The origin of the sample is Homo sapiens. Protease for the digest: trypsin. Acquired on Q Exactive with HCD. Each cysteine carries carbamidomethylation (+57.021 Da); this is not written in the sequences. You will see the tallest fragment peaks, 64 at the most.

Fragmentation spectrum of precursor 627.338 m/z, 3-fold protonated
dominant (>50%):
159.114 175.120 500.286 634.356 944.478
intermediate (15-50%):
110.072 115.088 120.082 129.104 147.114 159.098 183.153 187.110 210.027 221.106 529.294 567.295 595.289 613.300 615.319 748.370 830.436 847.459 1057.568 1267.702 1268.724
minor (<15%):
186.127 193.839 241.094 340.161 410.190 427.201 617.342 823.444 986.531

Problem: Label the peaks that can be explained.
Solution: 175.12 -> y1, 500.29 -> y4, 615.32 -> y5, 830.44 -> y7, 944.48 -> y8, 1057.57 -> y9, 529.29 -> y9^2, 1267.70 -> y11, 634.36 -> y11^2, 847.46 -> y15^2, 187.11 -> b2, 340.16 -> b3, 427.20 -> b4, 613.30 -> b6, 823.44 -> b8, 595.29 -> b6-H2O, 159.11 -> a2, 241.09 -> internal-H(ox)S, 110.07 -> Imm-H

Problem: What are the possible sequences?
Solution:
1. SVH(ox)SSVPLLNSKDPIDR 90%

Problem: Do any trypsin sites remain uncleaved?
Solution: Missed after K12; count 1.